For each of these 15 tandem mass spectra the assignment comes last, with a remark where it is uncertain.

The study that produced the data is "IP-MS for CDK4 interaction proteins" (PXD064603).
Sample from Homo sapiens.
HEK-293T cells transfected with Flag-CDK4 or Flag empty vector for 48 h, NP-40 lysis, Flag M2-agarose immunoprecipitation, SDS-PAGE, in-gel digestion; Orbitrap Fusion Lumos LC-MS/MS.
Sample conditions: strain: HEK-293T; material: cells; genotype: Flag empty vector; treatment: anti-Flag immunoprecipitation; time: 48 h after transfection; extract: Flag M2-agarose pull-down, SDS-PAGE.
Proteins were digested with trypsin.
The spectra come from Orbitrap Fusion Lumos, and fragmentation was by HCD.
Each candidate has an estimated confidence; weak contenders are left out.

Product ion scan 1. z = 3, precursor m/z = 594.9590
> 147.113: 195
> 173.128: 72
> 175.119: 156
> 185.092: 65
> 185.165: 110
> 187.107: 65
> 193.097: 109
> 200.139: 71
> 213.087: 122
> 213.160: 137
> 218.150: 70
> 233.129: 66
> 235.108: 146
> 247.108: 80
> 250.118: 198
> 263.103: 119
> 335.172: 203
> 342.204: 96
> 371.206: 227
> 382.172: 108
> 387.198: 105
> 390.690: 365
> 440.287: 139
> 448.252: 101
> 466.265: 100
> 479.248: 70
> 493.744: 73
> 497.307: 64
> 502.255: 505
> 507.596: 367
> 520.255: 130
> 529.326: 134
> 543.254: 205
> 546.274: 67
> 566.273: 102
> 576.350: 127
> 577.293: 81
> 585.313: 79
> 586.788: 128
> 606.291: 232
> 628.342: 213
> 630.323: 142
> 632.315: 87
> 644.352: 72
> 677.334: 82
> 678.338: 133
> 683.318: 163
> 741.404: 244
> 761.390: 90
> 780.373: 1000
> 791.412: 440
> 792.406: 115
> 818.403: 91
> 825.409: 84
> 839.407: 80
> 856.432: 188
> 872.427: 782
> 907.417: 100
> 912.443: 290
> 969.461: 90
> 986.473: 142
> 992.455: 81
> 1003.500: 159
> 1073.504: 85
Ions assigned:
147.113,y1
218.150,y2
520.255,y4
683.318,y5
780.373,y6
390.690,y6²⁺
992.455,y8
507.596,y12³⁺
818.403,y13²⁺
263.103,b2
566.273,b4
1003.500,b8
502.255,b8²⁺
632.315,b10²⁺
200.139,y2-H2O
986.473,b8-NH3
493.744,b8-NH3²⁺
235.108,a2
529.326,internal-FRPK
Proposed sequence: FDFRPKPDPYC(pam)QAK
Estimated confidence: 75%
Neutral mass: 1781.855 Da

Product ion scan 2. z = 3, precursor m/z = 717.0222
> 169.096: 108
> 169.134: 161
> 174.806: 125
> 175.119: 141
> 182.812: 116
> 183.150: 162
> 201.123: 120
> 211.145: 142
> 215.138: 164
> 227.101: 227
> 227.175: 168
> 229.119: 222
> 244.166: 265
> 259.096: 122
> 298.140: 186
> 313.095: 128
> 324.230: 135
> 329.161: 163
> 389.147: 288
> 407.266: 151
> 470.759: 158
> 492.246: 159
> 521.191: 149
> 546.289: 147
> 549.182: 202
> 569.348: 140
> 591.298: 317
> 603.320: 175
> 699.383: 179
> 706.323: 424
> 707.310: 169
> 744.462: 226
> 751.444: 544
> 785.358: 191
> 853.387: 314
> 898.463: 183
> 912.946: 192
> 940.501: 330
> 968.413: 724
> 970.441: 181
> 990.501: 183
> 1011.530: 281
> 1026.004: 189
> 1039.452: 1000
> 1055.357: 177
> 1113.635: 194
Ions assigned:
175.119,y1
591.298,y4
706.323,y5
853.387,y6
968.413,y7
1039.452,y8
227.175,b2
940.501,b8
1011.530,b9
521.191,internal-DFDE(me)
Proposed sequence: ILLDQVEEAVADFDE(me)C(cam)IR
Estimated confidence: 80%
Lower-ranked matches: ILLDQVEEAVADFD(me)EC(cam)IR, probability 5%
Neutral mass: 2148.045 Da

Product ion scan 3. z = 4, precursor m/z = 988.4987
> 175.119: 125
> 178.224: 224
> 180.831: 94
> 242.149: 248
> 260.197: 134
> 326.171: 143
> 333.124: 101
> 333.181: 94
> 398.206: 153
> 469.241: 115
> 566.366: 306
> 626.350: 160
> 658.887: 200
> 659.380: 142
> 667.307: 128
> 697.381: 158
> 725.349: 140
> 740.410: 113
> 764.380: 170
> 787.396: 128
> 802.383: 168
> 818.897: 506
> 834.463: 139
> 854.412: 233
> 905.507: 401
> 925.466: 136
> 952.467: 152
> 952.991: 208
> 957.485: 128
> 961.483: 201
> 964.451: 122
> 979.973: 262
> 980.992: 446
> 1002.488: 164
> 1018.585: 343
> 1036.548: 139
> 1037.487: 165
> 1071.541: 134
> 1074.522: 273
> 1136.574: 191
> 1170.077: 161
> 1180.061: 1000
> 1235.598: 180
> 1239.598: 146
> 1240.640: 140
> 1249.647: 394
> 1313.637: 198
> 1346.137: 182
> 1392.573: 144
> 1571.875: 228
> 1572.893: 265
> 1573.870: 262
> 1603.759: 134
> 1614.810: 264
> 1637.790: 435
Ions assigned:
175.119,y1
626.350,y5
697.381,y6
1239.598,y11
818.897,y15²⁺
854.412,y16²⁺
952.467,y18²⁺
980.992,y19²⁺
1180.061,y23²⁺
1346.137,y26²⁺
834.463,b8
905.507,b9
1018.585,b10
1235.598,y24-NH3²⁺
1573.870,b15-H2O
333.124,internal-QGM(ox)
Proposed sequence: LPQPEAVVALLQGM(ox)QPDGEGPVAPGGWHNGPHAPWAPR selected as M+1
Estimated confidence: 90%
Theoretical neutral mass: 3948.9482 Da
Intensity explained: 39%
Neutral mass: 3949.966 Da (M+1 peak)

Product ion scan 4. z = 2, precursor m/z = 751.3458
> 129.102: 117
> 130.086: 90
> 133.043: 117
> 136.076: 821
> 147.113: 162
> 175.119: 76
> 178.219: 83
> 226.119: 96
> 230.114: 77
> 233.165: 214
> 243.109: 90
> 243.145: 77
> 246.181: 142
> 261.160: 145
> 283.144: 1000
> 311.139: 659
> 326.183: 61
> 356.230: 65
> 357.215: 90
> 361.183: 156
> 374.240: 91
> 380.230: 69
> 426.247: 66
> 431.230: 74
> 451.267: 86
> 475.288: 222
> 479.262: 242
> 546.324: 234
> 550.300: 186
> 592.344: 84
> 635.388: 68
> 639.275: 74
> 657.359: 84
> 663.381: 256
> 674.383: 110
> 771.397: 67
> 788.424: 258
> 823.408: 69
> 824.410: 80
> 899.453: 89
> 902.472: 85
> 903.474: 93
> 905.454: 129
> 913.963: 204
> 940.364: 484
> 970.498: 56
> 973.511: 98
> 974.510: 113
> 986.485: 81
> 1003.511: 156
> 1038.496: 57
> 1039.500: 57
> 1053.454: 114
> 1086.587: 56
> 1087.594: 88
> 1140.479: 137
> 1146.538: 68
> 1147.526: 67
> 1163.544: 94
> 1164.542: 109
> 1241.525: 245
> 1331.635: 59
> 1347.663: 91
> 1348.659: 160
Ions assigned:
175.119,y1
361.183,y2
639.275,y4
940.364,y7
1053.454,y8
1140.479,y9
1241.525,y10
261.160,b2
431.230,b4-H2O
233.165,a2
136.076,immonium Y
Proposed sequence: IFTSIGEDYDE(cam)R
Estimated confidence: 75%
Neutral mass: 1500.677 Da

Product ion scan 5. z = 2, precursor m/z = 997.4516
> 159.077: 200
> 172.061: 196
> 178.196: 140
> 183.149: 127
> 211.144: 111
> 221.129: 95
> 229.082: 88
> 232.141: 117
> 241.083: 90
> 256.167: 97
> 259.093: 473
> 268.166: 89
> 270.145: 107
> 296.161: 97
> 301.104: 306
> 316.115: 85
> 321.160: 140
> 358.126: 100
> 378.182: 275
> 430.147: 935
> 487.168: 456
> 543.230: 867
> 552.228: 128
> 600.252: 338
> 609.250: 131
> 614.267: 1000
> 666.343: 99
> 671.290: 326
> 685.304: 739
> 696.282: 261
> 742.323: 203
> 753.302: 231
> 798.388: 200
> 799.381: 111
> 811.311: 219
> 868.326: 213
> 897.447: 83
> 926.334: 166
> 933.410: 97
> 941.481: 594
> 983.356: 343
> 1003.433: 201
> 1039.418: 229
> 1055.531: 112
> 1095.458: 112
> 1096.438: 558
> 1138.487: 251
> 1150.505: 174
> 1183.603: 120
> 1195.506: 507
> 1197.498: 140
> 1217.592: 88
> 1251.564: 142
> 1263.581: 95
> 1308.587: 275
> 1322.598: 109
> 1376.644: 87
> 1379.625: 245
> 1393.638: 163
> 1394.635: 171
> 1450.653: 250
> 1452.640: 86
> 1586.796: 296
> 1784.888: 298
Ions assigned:
1217.592,y10
159.077,b2
933.410,b9
Proposed sequence: SAGPSEM(ox)TRGRQNPSSC(cam)R
Estimated confidence: 25%
Lower-ranked matches: FC(cam)DTC(pam)LQEFLSEGVFK, probability 15%
Neutral mass: 1992.889 Da

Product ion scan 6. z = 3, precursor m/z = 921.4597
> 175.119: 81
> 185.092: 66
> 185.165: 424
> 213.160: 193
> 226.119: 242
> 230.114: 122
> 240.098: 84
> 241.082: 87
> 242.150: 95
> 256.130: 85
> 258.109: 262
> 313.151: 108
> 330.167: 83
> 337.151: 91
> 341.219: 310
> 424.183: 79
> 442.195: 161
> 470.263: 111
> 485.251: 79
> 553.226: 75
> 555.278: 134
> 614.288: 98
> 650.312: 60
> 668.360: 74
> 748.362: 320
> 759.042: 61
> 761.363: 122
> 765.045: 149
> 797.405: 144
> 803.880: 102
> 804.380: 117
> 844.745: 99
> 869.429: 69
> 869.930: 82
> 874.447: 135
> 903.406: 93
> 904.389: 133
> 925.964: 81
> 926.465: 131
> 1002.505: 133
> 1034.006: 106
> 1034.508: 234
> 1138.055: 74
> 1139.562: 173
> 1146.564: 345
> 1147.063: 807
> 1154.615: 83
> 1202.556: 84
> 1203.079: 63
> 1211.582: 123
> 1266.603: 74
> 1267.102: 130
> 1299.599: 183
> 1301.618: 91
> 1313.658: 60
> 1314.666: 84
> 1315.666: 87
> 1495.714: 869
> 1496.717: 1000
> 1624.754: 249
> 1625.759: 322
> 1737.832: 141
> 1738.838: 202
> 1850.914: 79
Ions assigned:
175.119,y1
485.251,y3
614.288,y4
761.363,y5
874.447,y6
1002.505,y7
1139.562,y8
1299.599,y9
650.312,y9²⁺
1495.714,y11
748.362,y11²⁺
1624.754,y12
1737.832,y13
869.429,y13²⁺
1850.914,y14
925.964,y14²⁺
1034.006,y16²⁺
1146.564,y18²⁺
213.160,b2
341.219,b3
470.263,b4
803.880,y12-H2O²⁺
804.380,y12-NH3²⁺
1138.055,y18-NH3²⁺
1202.556,y19-NH3²⁺
1266.603,y20-NH3²⁺
185.165,a2
226.119,internal-PQ
230.114,internal-QE-CO
240.098,internal-QE-H2O
242.150,internal-IQ
258.109,internal-QE
313.151,internal-PQS
330.167,internal-SEL
442.195,internal-EPQS
555.278,internal-PQSEL
668.360,internal-PQSELL
869.930,y13²⁺ M+1
926.465,y14²⁺ M+1
1034.508,y16²⁺ M+1
1147.063,y18²⁺ M+1
1267.102,y20-NH3²⁺ M+1
1496.717,y11 M+1
1625.759,y12 M+1
1738.838,y13 M+1
Proposed sequence: VIQEPQSELLEPVC(cam)HQLFEFYR selected as M+1
Estimated confidence: 70%
Lower-ranked matches: VIQEPQ(deam)SELLEPVC(cam)HQLFEFYR, probability 20%
Neutral mass: 2761.357 Da (M+1 peak)

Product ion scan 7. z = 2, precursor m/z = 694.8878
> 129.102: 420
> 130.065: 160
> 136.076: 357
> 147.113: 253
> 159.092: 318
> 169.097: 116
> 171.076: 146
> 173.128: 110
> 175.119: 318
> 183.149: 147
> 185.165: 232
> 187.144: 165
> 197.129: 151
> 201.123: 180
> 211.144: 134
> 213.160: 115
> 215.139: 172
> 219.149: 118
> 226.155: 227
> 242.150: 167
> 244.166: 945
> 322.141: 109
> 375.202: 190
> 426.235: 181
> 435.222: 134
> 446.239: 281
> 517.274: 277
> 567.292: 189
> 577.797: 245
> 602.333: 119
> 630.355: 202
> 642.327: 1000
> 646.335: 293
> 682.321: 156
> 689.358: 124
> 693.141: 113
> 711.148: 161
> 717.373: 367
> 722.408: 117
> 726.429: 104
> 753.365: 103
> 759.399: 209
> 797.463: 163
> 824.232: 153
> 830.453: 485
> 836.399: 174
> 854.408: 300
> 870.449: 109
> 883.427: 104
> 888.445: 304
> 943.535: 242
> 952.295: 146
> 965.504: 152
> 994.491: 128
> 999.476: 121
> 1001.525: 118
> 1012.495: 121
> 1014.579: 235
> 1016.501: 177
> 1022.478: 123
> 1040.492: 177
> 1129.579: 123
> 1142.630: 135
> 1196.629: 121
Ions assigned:
175.119,y1
646.335,y5
717.373,y6
830.453,y7
943.535,y8
1014.579,y9
1142.630,y10
375.202,b3
446.239,b4
726.429,b7-NH3
1196.629,b11-H2O
219.149,a2
Proposed sequence: FVQALLAPC(pam)SLR
Estimated confidence: 70%
Neutral mass: 1387.761 Da

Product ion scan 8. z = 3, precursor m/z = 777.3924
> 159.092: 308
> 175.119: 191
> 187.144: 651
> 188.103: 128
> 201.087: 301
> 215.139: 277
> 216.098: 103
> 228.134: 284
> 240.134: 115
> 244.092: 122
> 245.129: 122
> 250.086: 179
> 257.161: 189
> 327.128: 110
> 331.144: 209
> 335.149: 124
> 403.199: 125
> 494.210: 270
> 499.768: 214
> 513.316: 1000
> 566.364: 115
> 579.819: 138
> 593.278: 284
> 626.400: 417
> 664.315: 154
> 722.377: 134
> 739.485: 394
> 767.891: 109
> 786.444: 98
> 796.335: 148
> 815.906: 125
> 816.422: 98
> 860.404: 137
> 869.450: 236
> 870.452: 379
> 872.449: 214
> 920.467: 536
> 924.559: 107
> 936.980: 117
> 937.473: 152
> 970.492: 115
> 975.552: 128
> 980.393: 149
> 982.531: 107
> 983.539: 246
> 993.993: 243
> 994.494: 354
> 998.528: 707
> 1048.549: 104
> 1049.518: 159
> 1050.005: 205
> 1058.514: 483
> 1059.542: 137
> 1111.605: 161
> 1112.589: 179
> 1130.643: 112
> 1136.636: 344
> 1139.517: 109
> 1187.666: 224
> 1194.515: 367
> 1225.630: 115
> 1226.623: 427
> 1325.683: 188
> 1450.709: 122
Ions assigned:
175.119,y1
513.316,y5
257.161,y5²⁺
626.400,y6
739.485,y7
924.559,y9
1136.636,y11
815.906,y15²⁺
872.449,y16²⁺
936.980,y17²⁺
993.993,y18²⁺
1058.514,y19²⁺
215.139,b2
1194.515,b10
1049.518,y19-H2O²⁺
1050.005,y19-NH3²⁺
187.144,a2
327.128,internal-PDN
994.494,y18²⁺ M+1
Proposed sequence: TLENELDELDPDNALLPAGLR with a sodium ion in place of a proton (+21.982 Da) (unlocalised)
Estimated confidence: 90%
Neutral mass: 2329.155 Da

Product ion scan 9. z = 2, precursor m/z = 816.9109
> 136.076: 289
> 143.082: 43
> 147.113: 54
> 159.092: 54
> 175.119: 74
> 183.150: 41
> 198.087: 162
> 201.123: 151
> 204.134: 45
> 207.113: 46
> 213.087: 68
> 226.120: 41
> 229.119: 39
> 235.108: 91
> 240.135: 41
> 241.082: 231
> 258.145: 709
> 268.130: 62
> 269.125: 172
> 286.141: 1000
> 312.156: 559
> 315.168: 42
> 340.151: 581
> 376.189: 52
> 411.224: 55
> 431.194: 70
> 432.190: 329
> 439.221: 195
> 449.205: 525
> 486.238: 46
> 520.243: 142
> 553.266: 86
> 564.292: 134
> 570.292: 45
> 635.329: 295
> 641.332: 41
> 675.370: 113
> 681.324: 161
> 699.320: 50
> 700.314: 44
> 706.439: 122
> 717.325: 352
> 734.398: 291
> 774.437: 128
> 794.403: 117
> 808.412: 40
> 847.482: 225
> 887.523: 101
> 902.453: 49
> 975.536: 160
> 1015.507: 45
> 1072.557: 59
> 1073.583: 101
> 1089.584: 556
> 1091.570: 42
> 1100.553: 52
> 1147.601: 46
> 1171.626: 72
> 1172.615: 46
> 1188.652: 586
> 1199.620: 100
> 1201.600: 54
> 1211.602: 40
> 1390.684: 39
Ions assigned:
147.113,y1
675.370,y6
774.437,y7
887.523,y8
315.168,y2-H2O
226.120,b3-H2O
808.412,p-NH3²⁺
159.092,immonium W
Proposed sequence: GSVDSNWIVGATLE(cam)K
Estimated confidence: 35%
Neutral mass: 1631.807 Da

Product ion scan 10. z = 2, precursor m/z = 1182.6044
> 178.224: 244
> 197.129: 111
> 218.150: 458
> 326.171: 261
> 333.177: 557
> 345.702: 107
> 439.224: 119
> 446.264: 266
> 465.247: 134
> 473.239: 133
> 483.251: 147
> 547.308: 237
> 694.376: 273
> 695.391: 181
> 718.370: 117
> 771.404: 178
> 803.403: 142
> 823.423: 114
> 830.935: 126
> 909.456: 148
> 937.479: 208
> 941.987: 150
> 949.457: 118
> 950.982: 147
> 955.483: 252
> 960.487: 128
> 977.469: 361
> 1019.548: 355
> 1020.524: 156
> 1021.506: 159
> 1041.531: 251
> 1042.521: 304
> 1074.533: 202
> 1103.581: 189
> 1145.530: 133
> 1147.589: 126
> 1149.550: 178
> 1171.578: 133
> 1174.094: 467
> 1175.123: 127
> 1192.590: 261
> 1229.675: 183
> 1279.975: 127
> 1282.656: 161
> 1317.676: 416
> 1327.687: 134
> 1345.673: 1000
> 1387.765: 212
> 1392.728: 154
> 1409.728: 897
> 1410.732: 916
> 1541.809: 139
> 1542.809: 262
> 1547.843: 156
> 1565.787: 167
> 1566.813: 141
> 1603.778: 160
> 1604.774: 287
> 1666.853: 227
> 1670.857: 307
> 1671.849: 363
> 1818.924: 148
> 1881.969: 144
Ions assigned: no assignments
Proposed sequence: unidentified
Neutral mass: 2363.194 Da

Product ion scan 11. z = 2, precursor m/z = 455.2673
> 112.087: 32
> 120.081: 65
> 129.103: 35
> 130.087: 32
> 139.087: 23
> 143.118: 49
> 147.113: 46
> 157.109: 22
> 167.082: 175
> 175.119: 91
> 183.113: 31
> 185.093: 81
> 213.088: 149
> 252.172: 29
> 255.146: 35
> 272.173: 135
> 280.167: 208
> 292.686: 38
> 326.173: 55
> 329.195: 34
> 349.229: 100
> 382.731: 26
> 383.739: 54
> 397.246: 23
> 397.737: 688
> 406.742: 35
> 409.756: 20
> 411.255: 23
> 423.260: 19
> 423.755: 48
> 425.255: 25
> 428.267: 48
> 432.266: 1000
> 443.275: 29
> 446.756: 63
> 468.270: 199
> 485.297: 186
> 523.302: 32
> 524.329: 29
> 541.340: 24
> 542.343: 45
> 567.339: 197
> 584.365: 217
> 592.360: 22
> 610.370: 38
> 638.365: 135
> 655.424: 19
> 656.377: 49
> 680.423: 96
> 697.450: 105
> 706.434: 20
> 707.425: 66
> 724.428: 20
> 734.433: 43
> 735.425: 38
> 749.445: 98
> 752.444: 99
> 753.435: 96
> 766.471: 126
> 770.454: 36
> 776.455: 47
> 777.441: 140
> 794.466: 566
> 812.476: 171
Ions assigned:
175.119,y1
272.173,y2
656.377,y5
753.435,y6
638.365,b5
735.425,b6
157.109,y1-H2O
255.146,y2-NH3
610.370,a5
707.425,a6
446.756,p-NH3²⁺
112.087,immonium R-NH3
Proposed sequence: RPQE(me)LPR
Estimated confidence: 40%
Neutral mass: 908.520 Da

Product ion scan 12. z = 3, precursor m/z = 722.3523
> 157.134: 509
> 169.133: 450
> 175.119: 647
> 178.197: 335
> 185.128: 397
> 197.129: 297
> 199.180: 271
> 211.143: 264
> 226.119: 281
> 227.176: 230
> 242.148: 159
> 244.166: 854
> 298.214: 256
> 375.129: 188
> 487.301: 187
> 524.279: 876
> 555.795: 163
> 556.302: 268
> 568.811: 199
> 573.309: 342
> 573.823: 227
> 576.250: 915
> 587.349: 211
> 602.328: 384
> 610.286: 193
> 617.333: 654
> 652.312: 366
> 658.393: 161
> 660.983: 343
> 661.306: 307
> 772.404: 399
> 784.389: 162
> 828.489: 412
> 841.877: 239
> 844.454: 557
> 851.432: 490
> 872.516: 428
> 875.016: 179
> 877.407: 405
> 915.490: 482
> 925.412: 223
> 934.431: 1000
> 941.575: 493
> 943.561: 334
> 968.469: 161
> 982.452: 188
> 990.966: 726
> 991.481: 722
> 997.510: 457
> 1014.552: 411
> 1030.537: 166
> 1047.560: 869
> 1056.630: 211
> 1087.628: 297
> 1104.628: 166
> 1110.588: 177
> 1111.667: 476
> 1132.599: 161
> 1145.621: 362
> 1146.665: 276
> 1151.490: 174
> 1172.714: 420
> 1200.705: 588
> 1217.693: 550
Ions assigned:
175.119,y1
587.349,y5
844.454,y8
915.490,y9
1014.552,y10
841.877,y16²⁺
877.407,y17²⁺
934.431,y18²⁺
990.966,y19²⁺
660.983,y19³⁺
185.128,b2
298.214,b3
1151.490,b11
925.412,y18-H2O²⁺
982.452,y19-NH3²⁺
157.134,a2
Proposed sequence: ALINADELASDVAGAEALLDR plus a calcium ion in place of two protons (+37.947 Da), site not determined
Estimated confidence: 40%
Neutral mass: 2164.035 Da

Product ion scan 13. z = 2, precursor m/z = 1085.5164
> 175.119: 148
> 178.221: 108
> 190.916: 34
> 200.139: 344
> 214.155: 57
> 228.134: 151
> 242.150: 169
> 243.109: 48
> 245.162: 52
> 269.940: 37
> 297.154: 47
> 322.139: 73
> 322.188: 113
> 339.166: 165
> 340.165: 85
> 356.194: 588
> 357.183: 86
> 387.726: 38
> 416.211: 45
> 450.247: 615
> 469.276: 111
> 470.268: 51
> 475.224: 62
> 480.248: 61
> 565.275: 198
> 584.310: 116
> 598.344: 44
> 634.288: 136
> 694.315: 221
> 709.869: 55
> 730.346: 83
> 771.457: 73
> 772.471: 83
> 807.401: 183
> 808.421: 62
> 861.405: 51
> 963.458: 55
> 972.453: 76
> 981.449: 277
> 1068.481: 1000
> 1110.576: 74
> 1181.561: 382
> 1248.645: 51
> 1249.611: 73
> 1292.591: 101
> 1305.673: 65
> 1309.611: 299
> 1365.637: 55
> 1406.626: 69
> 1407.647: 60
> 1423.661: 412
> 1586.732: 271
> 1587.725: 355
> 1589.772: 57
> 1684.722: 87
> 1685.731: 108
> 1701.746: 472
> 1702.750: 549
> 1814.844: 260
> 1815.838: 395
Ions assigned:
175.119,y1
322.188,y2
450.247,y4
565.275,y5
694.315,y6
807.401,y7
981.449,y8
1068.481,y9
1181.561,y10
1309.611,y11
1423.661,y12
1586.732,y13
1701.746,y14
1814.844,y15
228.134,b2
356.194,b3
469.276,b4
584.310,b5
861.405,b7
1292.591,y11-NH3
1406.626,y12-NH3
1684.722,y14-NH3
339.166,b3-NH3
730.346,b6-NH3
972.453,b8-NH3
200.139,a2
214.155,internal-LQ-CO
242.150,internal-LQ
243.109,internal-NQ
1587.725,y13 M+1
1685.731,y14-NH3 M+1
1702.750,y14 M+1
1815.838,y15 M+1
Proposed sequence: NLQLDYNQISC(pam)IEDGAFR
Estimated confidence: 90%
Theoretical neutral mass: 2169.0161 Da
Intensity explained: 83%
Neutral mass: 2169.018 Da

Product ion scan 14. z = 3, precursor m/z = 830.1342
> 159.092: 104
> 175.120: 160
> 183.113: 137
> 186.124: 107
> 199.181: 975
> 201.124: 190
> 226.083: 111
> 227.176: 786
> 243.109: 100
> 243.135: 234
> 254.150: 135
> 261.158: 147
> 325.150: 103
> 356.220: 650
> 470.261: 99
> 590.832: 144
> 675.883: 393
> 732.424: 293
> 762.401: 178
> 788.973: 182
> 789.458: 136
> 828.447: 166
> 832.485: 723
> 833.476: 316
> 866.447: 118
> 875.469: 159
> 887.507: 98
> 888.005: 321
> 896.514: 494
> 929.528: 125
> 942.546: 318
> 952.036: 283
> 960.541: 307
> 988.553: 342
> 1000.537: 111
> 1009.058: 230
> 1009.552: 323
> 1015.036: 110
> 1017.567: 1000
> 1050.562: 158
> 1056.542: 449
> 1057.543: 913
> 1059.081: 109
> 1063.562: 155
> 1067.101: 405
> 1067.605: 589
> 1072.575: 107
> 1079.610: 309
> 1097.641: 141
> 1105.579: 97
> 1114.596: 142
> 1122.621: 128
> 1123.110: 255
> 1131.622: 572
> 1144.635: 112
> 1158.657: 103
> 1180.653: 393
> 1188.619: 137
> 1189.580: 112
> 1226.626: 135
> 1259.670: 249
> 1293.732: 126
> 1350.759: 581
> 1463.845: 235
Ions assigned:
175.120,y1
942.546,y8
1079.610,y9
1180.653,y10
590.832,y10²⁺
1293.732,y11
1350.759,y12
675.883,y12²⁺
1463.845,y13
732.424,y13²⁺
788.973,y14²⁺
832.485,y15²⁺
896.514,y16²⁺
960.541,y17²⁺
1017.567,y18²⁺
1067.101,y19²⁺
1131.622,y20²⁺
227.176,b2
356.220,b3
887.507,y16-H2O²⁺
888.005,y16-NH3²⁺
952.036,y17-NH3²⁺
1009.058,y18-NH3²⁺
1122.621,y20-H2O²⁺
1123.110,y20-NH3²⁺
199.181,a2
183.113,internal-SL-H2O
201.124,internal-SL
243.109,internal-NQ
243.135,internal-LE
1009.552,y18-NH3²⁺ M+1
1067.605,y19²⁺ M+1
Proposed sequence: LLEVNQQSLLGLTHGE(cam)AVQLLR
Estimated confidence: 65%
Neutral mass: 2487.381 Da

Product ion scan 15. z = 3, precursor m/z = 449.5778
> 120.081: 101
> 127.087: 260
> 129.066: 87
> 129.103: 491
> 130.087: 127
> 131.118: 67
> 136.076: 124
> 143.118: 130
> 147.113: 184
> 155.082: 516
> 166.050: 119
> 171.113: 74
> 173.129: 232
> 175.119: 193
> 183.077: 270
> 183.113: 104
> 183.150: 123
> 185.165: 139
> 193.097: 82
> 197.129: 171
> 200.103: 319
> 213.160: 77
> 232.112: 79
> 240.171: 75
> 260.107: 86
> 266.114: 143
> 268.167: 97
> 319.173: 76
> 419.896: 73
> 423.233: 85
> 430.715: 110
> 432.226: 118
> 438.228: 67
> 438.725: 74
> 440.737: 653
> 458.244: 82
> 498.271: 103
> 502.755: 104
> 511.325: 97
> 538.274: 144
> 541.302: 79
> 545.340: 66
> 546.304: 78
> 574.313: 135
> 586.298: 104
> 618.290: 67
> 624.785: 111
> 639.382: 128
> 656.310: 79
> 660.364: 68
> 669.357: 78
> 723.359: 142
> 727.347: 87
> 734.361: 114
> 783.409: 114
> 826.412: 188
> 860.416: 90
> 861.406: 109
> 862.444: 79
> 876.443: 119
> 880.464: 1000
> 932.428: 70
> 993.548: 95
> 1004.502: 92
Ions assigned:
147.113,y1
541.302,y4
783.409,y6
880.464,y7
440.737,y7²⁺
993.548,y8
574.313,y10²⁺
200.103,b2
129.103,y1-H2O
130.087,y1-NH3
862.444,y7-H2O
432.226,y7-NH3²⁺
183.077,b2-NH3
546.304,b6-H2O
268.167,internal-GPL
734.361,internal-PNQH(cam)SL
Proposed sequence: AQGPLPNQH(cam)SLK
Estimated confidence: 70%
Neutral mass: 1345.712 Da